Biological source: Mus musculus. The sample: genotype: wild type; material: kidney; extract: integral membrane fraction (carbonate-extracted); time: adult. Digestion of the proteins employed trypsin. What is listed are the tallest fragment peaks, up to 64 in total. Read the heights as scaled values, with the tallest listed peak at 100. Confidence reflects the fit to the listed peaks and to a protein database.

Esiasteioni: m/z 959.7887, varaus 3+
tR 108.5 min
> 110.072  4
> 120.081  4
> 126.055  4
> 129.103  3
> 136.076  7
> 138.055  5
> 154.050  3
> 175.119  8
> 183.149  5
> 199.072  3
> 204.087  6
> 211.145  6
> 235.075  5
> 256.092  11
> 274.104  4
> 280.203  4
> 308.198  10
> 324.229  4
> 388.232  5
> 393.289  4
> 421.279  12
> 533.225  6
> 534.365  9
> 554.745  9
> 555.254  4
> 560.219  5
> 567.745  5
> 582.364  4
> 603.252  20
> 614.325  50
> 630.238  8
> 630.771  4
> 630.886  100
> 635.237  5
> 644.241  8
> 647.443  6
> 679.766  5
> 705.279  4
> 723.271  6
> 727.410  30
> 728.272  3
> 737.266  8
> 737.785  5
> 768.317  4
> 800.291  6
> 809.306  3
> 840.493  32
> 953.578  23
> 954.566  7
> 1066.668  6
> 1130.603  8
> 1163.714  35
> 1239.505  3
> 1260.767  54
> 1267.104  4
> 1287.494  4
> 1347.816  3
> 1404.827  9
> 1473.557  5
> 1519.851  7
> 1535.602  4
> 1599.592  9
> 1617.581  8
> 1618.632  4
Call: SM(+15.99)STHYGERC(+47.98)AADGSPPLLLLPENVR [good]
Modifications: oxidation on M2 and trioxidation on C10
Calculated mass: 2876.3433 Da
Explained intensity: 78%
Protein: Low-density lipoprotein receptor-related protein 2 (Lrp2, A2ARV4)
Residues: 4040-4065
Precursor neutral mass: 2876.344 Da
Order not fixed by the main ion series: S1-M2, S3-H5, G7-R9, C10-A11, P22-E23, N24-V25
Fragment ions:
175.119: y1+
388.232: y3+
614.325: y5+
727.410: y6+
840.493: y7+
953.578: y8+
1066.668: y9+
1163.714: y10+
582.364: y10++
1260.767: y11+
630.886: y11++
1347.816: y12+
1404.827: y13+
1519.851: y14+
235.075: b2+
560.219: b5+
723.271: b6+
533.225: b9++
1287.494: b11+
644.241: b11++
679.766: b12++
1473.557: b13+
737.266: b13++
1617.581: b15+
809.306: b15++
705.279: b6-H2O+
635.237: b11-H2O++
728.272: b13-H2O++
1599.592: b15-H2O+
800.291: b15-H2O++
183.149: int. PL-CO
211.145: int. PL
308.198: int. PPL
324.229: int. PLL
421.279: int. PPLL
534.365: int. PPLLL
110.072: immonium H
136.076: immonium Y